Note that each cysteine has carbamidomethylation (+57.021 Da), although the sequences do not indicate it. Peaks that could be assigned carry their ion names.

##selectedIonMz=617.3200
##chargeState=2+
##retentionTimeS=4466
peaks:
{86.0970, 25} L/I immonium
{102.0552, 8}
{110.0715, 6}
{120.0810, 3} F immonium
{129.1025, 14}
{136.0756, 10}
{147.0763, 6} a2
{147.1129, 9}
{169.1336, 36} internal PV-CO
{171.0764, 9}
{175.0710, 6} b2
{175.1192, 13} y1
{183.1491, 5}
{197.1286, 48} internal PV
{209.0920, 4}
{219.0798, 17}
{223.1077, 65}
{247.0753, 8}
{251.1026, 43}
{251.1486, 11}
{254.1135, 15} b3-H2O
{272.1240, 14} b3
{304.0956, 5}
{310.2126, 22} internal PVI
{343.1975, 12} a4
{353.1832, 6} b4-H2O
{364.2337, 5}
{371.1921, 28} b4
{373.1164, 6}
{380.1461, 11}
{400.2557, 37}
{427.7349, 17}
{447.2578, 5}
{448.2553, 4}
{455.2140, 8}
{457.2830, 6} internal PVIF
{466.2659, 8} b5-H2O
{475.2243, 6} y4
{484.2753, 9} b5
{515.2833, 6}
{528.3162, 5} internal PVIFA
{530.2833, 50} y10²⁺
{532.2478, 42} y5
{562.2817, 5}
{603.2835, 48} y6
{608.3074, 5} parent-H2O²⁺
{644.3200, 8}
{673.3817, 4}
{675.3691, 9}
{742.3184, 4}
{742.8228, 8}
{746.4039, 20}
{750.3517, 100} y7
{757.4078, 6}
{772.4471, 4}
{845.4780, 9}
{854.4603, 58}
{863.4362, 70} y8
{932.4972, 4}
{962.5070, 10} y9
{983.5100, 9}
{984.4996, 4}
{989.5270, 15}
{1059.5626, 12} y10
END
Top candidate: SSPVIFAGGQDR
Confidence: high, 99%
Molecular formula: C53H84N16O18 | Precursor mass error: +8.5 ppm | Organism: Homo sapiens | Precursor neutral mass: 1232.625 Da | Order not shown by the fragments: G9-D11

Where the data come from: The biological material was derived from Homo sapiens. The sample: material: glioblastoma cell line cells. How were the ions fragmented? By HCD.